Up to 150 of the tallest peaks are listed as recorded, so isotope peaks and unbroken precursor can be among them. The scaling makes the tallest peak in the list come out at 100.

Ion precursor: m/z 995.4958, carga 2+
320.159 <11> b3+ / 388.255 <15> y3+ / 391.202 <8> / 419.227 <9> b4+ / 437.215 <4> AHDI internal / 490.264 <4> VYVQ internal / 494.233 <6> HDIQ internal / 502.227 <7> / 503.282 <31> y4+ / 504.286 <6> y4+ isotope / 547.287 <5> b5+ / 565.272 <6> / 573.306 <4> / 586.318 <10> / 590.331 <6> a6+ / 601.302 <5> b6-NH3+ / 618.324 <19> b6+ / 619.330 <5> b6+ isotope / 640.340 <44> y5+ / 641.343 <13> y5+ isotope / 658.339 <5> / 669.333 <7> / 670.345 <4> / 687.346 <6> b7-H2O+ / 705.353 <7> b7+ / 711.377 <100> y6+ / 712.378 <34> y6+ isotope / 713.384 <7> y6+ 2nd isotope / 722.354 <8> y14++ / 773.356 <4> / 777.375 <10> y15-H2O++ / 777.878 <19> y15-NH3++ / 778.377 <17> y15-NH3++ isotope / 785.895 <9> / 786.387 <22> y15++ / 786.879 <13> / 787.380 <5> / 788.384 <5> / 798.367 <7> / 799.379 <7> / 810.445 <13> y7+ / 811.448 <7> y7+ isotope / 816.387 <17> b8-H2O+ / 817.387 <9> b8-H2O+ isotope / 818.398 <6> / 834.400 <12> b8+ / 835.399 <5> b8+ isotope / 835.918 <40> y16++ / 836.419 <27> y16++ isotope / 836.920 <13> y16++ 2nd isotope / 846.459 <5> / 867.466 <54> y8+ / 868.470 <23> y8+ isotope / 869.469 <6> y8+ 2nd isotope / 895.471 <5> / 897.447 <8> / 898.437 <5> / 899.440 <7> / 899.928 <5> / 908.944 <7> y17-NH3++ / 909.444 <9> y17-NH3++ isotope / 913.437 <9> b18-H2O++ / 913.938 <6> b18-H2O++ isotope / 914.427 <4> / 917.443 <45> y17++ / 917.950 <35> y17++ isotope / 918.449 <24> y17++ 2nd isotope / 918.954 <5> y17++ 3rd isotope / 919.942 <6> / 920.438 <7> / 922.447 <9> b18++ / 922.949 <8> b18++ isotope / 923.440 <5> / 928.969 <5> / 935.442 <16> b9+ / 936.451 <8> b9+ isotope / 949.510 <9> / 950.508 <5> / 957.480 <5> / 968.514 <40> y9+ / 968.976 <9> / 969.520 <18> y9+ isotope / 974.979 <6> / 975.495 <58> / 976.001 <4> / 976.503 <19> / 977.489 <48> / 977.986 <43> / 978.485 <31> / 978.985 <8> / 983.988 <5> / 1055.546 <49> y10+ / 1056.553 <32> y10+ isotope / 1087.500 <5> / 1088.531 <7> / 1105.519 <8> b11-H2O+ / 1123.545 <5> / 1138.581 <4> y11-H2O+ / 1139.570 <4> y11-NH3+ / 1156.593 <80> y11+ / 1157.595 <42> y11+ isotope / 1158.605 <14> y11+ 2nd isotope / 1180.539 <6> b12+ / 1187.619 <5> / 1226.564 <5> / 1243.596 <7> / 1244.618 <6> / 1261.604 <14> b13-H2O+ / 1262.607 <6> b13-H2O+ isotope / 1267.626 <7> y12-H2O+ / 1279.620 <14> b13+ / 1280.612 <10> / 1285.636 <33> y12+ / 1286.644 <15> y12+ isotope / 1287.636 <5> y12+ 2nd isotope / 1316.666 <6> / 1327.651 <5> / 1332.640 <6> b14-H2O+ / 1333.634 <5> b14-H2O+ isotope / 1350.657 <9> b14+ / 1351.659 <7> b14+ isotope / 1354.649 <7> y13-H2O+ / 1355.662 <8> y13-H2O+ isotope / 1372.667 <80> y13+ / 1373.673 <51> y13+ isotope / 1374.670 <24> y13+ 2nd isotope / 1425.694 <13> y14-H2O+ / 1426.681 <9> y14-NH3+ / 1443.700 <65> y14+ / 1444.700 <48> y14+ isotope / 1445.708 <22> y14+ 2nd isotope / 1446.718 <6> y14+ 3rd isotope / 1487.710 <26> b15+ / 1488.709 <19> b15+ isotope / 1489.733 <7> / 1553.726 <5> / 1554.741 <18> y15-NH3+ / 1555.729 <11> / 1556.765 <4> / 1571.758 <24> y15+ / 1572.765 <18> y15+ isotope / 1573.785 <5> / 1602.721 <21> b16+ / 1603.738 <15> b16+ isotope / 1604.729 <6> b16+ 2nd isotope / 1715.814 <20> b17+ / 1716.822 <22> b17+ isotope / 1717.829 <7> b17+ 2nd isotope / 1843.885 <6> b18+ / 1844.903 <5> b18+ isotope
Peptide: GVYVQASETSTGVAHDIQK
Match probability: 99%
Formula: C85H136N24O31 | Theoretical neutral mass: 1988.9803 Da | Error: -1.7 ppm | Matched intensity: 77% | Backbone bonds with an ion: 17 of 18 | Residues whose order the peaks leave open: G1-V2

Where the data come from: For digestion, trypsin was used. Instrument used: LTQ Orbitrap Velos. Fragmentation used: CID.